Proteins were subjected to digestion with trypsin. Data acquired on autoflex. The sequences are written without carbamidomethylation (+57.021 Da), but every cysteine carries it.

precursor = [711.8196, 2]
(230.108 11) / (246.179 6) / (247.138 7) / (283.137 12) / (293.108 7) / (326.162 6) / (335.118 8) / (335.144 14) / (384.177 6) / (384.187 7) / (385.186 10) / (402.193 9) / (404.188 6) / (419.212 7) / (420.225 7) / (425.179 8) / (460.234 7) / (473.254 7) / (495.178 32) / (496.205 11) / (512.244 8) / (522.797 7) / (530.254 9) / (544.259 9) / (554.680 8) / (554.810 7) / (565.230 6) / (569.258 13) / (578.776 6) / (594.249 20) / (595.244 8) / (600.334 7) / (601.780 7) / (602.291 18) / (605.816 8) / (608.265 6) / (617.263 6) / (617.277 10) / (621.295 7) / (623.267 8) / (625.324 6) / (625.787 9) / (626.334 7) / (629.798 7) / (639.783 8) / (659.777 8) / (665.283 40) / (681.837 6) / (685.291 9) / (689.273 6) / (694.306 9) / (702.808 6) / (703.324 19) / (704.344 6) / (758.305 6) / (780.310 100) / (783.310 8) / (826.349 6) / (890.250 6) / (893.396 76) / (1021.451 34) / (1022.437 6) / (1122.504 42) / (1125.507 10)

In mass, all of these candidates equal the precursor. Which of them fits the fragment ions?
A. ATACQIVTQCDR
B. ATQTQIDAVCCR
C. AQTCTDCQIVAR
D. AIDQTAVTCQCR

B fits best. b and y ions matched to peaks: 1 for A, 11 for B, 1 for C and 1 for D.

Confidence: very strong
Fragment matches:
283.14 → b3-H2O
335.14 → y2
384.19 → b4-H2O
402.19 → b4
495.18 → y3
512.24 → b5-H2O
530.25 → b5
594.25 → y4
617.28 → y10-NH3 2+
625.32 → b6-H2O
625.79 → y10 2+
665.28 → y5
702.81 → prec-H2O 2+
703.32 → prec-NH3 2+
780.31 → y6
893.40 → y7
1021.45 → y8
1122.50 → y9